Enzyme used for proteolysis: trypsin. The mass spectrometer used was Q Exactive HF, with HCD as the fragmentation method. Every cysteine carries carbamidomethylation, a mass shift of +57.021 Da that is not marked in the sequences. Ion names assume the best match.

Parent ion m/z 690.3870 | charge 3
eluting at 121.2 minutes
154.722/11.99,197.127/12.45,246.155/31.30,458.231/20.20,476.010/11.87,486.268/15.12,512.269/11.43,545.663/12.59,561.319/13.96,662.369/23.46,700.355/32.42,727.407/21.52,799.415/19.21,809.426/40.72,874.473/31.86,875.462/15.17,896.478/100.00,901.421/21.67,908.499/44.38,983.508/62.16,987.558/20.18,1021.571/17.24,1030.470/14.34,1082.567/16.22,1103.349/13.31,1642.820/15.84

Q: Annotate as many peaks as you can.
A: y(2) = 246.155 | y(4) = 458.231 | y(6) = 700.355 | y(7) = 799.415 | y(8) = 896.478 | y(9) = 983.508 | y(10) = 1082.567 | b(7) = 727.407 | b(8) = 874.473 | b(9) = 987.558 | internal PV = 197.127

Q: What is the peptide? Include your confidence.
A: {"QFLLGPAFLVSPVLEPN[Deamidated]AR": "confident, 98%"}

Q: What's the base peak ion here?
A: m/z 896.478: y(8), the last 8 residues (PVLEPNAR), charge 1+.

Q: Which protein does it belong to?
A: Sucrase-isomaltase, intestinal (Mgam, A0A571BF69, Mus musculus), residues 1627 to 1645.

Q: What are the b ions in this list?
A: b7, b8 and b9.